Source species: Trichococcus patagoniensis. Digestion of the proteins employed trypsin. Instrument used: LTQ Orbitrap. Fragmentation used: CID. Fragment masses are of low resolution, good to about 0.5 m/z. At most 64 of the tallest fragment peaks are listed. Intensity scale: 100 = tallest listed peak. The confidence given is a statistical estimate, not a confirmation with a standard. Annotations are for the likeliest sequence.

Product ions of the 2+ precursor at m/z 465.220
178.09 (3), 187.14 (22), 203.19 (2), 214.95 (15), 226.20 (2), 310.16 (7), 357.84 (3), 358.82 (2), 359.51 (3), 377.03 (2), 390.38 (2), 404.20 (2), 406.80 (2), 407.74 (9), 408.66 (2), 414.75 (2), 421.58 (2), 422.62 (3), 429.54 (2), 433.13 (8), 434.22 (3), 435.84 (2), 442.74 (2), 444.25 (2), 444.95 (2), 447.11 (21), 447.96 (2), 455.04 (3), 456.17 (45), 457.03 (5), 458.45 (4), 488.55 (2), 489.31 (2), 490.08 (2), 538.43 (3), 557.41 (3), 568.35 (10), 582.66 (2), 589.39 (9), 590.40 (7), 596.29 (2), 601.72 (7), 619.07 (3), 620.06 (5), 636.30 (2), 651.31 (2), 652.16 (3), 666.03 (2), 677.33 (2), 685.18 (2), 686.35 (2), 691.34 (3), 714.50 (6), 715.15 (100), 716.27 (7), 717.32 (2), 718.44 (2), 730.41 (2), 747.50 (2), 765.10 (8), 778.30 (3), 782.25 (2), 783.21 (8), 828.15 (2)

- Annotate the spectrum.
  {"a(2)": 187.14, "b(2)": 214.95, "y(2)": 310.16, "precursor-H2O^2": 456.17, "y(4)": 568.35, "b(5)": 620.06, "y(5)": 715.15, "y(5) iso1": 716.27, "b(6)-H2O": 765.10, "b(6)": 783.21}

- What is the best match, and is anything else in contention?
  TLM(+15.99)EEYK [probable]